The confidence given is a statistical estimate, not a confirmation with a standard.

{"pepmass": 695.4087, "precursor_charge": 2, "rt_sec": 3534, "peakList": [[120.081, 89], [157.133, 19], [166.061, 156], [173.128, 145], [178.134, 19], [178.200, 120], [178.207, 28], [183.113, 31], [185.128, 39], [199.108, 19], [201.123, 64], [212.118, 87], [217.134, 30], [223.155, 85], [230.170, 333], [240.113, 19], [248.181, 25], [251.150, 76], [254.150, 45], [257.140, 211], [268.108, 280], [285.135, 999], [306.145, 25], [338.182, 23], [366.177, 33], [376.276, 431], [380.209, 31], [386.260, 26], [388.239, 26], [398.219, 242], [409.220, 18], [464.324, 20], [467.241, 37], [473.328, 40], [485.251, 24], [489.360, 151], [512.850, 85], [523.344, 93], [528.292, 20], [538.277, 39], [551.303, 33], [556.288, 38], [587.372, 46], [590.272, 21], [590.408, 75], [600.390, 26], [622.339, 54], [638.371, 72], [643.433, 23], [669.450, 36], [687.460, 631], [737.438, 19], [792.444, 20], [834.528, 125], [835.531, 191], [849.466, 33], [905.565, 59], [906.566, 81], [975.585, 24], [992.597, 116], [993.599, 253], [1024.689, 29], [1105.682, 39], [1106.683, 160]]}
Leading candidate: FHISAFPTLK[TMT6plex] (secure)
Mods: a TMT 6/10/11-plex tag on K10; Matched intensity: 65%; Bond coverage: 8 of 9; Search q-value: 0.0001; Protein: Protein disulfide-isomerase A5 (Pdia5, Q921X9); Position in protein: 345-354; Species: Mus musculus; Measured neutral mass: 1388.803 Da
Annotation: Imm-F = 120.081, int(IS-CO) = 173.128, int(IS-H2O) = 183.113, int(PT) = 199.108, int(IS) = 201.123, int(HI-CO) = 223.155, tag ion = 230.170, int(HI) = 251.150, a2 = 257.140, b2 = 285.135, int(SAF) = 306.145, int(HIS) = 338.182, y1 = 376.276, b3-H2O = 380.209, b3 = 398.219, int(HISA) = 409.220, b4-H2O = 467.241, b4 = 485.251, y2 = 489.360, a5 = 528.292, b5-H2O = 538.277, b5 = 556.288, y3 = 590.408, y4-H2O = 669.450, y4 = 687.460, y5 = 834.528, y6 = 905.565, y7 = 992.597, y8 = 1105.682

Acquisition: Sample: Mus musculus. The sample: run type: fraction series; material: liver; genotype: Hlcs floxed; time: 24 h fasted; tmt mix: eGFP-injected control and iCre-injected Hlcs liver knockout; fraction: 11. Protease for the digest: trypsin. Recorded with HCD fragmentation (instrument: Orbitrap Fusion Lumos).